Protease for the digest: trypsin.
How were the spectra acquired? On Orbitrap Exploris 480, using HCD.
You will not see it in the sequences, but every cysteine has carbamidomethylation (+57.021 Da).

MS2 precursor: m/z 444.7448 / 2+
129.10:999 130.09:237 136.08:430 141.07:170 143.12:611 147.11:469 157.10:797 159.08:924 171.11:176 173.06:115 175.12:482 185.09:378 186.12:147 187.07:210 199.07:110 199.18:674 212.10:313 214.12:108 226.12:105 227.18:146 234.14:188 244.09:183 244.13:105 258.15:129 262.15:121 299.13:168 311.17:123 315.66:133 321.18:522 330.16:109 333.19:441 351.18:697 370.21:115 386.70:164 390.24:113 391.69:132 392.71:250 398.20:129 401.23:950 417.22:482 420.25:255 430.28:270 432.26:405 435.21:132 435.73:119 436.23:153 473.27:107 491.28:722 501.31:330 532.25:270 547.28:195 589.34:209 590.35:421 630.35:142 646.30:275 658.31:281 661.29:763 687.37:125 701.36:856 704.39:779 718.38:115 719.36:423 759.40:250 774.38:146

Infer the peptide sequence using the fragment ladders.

A neutral mass of 887.475 Da follows from the precursor at m/z 444.7448 with charge 2+.

y series, C-terminal end first, starting from the mass of water plus a proton (19.018):
y1 147.11: +128.09 = K
y2 234.14: +87.03 = S
y3 321.18: +87.04 = S
y4 420.25: +99.07 = V
y5 491.28: +71.03 = A
y6 590.35: +99.07 = V
y7 704.39: +114.04 = N
Last y ion to MH+: 184.09 = perhaps P + S (order unknown)

b series, N-terminal residue first, counted from a proton (1.007):
b2 185.09: +184.08 = perhaps P + S (order unknown)
b3 299.13: +114.04 = N
b4 398.20: +99.07 = V

These steps get as far as <184.08>NVAVSSK, leaving the gaps open.

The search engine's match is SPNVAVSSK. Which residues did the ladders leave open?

184.08 Da is SP, whose residues add up to 184.085.
The peptide's calculated mass is 887.471 Da.

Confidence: 99%
Identified fragments: [(129.10, "y1-H2O"), (130.09, "y1-NH3"), (147.11, "y1"), (157.10, "a2"), (185.09, "b2"), (234.14, "y2"), (258.15, "int(AVS)"), (299.13, "b3"), (311.17, "int(PNV)"), (321.18, "y3"), (370.21, "a4"), (392.71, "y8-NH3^2"), (398.20, "b4"), (401.23, "y8^2"), (420.25, "y4"), (436.23, "p-NH3^2"), (473.27, "y5-H2O"), (491.28, "y5"), (590.35, "y6"), (687.37, "y7-NH3"), (704.39, "y7")]